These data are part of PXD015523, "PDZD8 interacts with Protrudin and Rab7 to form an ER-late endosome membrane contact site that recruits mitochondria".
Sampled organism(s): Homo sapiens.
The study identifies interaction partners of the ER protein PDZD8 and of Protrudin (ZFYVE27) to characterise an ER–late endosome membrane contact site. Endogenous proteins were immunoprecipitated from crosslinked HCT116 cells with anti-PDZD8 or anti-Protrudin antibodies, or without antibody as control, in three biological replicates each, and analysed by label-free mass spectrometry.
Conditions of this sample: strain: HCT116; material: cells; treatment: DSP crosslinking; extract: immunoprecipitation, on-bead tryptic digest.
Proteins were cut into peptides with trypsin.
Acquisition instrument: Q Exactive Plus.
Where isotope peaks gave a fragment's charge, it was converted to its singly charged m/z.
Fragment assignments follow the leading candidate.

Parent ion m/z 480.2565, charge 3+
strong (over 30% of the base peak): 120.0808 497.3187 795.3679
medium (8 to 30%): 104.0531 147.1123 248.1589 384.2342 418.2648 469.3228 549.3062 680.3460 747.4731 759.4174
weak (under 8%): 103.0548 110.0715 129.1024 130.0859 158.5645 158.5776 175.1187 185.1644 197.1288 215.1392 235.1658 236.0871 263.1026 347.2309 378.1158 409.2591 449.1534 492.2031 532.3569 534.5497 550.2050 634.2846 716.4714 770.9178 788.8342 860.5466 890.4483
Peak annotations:
mz,ion
147.11,y1 +K
248.16,y2 +T
347.23,y3 +V
418.26,y4 +A
549.31,y5 +M
680.35,y6 +M
795.37,y7 +D
384.23,b3 +RLN
497.32,b4 +I
759.42,b6 +FD
890.45,b7 +M
129.10,y1-H2O
130.09,y1-NH3
469.32,a4
263.10,internal-FD
378.12,internal-DMM
449.15,internal-DMMA
104.05,immonium M
120.08,immonium F
Best match: RLNIFDMMAVTK
Assignment confidence: secure
Theoretical neutral mass: 1437.7472 Da
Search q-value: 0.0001
Taxon: Homo sapiens
Measured neutral mass: 1437.748 Da